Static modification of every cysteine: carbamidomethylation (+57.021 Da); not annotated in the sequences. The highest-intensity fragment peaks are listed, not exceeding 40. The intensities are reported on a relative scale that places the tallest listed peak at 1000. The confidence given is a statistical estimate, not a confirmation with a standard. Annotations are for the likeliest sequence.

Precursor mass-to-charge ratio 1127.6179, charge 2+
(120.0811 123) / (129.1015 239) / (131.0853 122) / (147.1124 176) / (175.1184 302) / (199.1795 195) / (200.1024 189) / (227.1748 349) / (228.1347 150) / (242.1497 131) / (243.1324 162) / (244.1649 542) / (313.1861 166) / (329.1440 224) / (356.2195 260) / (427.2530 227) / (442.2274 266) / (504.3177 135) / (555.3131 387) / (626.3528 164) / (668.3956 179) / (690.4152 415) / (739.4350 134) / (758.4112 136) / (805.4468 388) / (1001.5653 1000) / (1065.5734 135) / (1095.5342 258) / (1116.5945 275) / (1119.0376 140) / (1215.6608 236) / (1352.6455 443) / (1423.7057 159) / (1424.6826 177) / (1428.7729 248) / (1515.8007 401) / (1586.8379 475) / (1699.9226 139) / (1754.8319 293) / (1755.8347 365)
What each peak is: 147.1124 (y1 +K), 244.1649 (y2 +P), 504.3177 (y4 +FL), 690.4152 (y6 +SV), 805.4468 (y7 +N[Deamidated]), 1001.5653 (y9 +PV), 1116.5945 (y10 +D), 1215.6608 (y11 +V), 1428.7729 (y14 +GGV), 1515.8007 (y15 +S), 758.4112 (y15^2+), 1586.8379 (y16 +A), 1699.9226 (y17 +I), 227.1748 (b2 +LL), 356.2195 (b3 +E), 427.2530 (b4 +A), 555.3131 (b5 +Q), 668.3956 (b6 +I), 739.4350 (b7 +A), 129.1015 (y1-H2O), 199.1795 (a2), 200.1024 (int. AQ), 242.1497 (int. QI), 243.1324 (int. LE), 313.1861 (int. AQI), 329.1440 (int. EAQ), 442.2274 (int. LEAQ), 120.0811 (imm. F)
Potential peptides:
1. LLEAQIASGGVVDPVN[Deamidated]SVFLPK 0.99
Theoretical neutral mass: 2253.2256 Da
Precursor error: -2.0 ppm
Explained intensity: 74%
Bonds covered: 15 of 21
Protein match: Desmoplakin (DSP, P15924)
Residues: 2124-2145
Observed mass: 2253.221 Da
Order not fixed by the main ion series: G9-V11, P14-V15, S17-V18, F19-L20

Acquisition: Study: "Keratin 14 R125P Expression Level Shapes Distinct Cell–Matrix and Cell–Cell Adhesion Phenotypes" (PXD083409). The origin of the sample is Homo sapiens. Experimental condition: material: integrin adhesion complexes from keratinocytes; time: 72 h culture; extract: DTBP-crosslinked integrin adhesion complex isolation, in-gel trypsin digestion. The protein sample was treated with trypsin for digestion. Instrument for these spectra: Q Exactive HF.